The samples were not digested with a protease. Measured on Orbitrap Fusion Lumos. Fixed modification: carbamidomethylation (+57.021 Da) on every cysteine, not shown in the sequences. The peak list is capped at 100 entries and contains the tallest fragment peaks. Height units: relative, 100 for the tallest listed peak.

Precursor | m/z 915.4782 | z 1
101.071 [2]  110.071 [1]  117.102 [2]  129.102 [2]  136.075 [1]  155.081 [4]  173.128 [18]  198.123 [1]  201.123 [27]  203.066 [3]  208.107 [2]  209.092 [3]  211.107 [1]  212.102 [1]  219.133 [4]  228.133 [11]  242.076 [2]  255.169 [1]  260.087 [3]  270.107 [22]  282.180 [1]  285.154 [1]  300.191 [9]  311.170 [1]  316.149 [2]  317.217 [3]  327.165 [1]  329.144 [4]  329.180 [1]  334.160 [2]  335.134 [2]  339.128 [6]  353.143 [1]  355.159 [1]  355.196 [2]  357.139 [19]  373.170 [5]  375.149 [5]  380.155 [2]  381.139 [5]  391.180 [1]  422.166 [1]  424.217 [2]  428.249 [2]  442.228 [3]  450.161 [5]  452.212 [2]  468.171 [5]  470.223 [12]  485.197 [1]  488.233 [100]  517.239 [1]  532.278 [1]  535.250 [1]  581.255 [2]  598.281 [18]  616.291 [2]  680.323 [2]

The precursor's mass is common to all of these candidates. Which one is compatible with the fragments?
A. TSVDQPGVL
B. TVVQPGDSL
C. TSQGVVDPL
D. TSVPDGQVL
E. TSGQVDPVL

Pick B, TVVQPGDSL. Looking at matched b and y ions, we get 0 for A, 8 for B, 0 for C, 0 for D and 0 for E.

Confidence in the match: 0.99
Peak assignments: 101.07 -> Imm-Q | 155.08 -> internal-PG | 173.13 -> a2 | 201.12 -> b2 | 203.07 -> internal-DS | 219.13 -> y2 | 228.13 -> internal-VQ | 242.08 -> internal-GDS-H2O | 260.09 -> internal-GDS | 270.11 -> internal-PGD | 300.19 -> b3 | 316.15 -> y3-H2O | 334.16 -> y3 | 357.14 -> internal-PGDS | 373.17 -> y4-H2O | 391.18 -> y4 | 428.25 -> b4 | 470.22 -> y5-H2O | 488.23 -> y5 | 598.28 -> y6-H2O | 616.29 -> y6 | 680.32 -> b7-NH3